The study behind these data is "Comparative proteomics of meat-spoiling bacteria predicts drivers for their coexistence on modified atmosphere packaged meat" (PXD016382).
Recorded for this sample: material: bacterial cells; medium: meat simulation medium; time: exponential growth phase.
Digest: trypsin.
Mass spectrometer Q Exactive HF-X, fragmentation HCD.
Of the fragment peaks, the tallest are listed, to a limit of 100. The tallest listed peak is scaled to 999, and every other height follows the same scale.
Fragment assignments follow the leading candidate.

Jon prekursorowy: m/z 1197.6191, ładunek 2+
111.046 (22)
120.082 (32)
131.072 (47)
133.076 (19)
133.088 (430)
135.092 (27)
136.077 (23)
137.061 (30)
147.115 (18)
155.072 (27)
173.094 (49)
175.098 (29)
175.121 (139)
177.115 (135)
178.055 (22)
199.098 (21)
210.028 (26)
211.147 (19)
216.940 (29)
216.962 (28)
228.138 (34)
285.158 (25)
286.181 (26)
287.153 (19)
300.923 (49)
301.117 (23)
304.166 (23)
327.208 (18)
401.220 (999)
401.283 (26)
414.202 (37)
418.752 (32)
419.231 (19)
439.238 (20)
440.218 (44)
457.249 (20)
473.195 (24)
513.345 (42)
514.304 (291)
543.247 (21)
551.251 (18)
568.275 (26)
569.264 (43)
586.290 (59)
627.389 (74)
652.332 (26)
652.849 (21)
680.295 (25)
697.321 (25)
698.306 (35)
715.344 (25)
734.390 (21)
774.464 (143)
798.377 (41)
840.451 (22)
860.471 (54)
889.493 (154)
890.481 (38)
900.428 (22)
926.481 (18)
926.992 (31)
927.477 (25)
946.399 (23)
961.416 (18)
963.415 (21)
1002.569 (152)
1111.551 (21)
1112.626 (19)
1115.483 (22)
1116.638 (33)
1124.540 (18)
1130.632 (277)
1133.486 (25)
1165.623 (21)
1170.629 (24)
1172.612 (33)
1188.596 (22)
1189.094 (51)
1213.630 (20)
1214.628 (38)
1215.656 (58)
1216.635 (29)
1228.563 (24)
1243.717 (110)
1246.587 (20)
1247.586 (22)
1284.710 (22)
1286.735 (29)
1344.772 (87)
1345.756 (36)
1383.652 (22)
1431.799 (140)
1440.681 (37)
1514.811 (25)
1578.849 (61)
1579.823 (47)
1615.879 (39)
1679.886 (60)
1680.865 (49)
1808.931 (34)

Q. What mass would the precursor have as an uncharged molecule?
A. Subtract 1.00728 from the m/z and multiply the result by 2: 2393.224 Da.

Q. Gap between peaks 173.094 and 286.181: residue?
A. A residue mass of 113.084, that of leucine or isoleucine (L/I), matches the observed gap of 113.087.

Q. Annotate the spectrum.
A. {"401.220": "y3", "514.304": "y4", "1130.632": "y9", "889.493": "y7", "1002.569": "y8", "774.464": "y6", "1431.799": "y12", "175.121": "y1", "1243.717": "y10", "1344.772": "y11", "627.389": "y5", "1578.849": "y13", "1679.886": "y14", "586.290": "b6", "1189.094": "prec-NH3++", "173.094": "b2", "440.218": "b5-NH3", "569.264": "b6-NH3", "798.377": "b8-H2O", "1615.879": "y14-CH4SO", "414.202": "int(LGNE)", "698.306": "b7-NH3", "1808.931": "y15", "120.082": "imm F", "286.181": "b3", "568.275": "b6-H2O", "1133.486": "b11-H2O", "697.321": "b7-H2O", "285.158": "int(LGN)", "304.166": "y2", "946.399": "b9-NH3", "301.117": "int(GNE)", "840.451": "y14++", "1247.586": "b12-H2O iso1", "1188.596": "prec-H2O++", "963.415": "b9", "439.238": "b5-H2O", "457.249": "b5", "1246.587": "b12-H2O", "1112.626": "y9-H2O", "211.147": "int(LP)"}

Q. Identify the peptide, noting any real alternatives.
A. TALGNEETM(ox)STIQLDFLLPER, fairly high, 90%

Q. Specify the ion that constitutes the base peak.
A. The peak at m/z 401.220 is assigned to y3, which represents the last 3 residues (PER), charge 1+.

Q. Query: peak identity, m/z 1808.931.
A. That peak, m/z 1808.931, is y15: the last 15 residues (ETMSTIQLDFLLPER), charge 1+.

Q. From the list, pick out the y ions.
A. y1, y2, y3, y4, y5, y6, y7, y8, y9, y10, y11, y12, y13, y14 and y15.

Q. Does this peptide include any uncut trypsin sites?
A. Count: 0.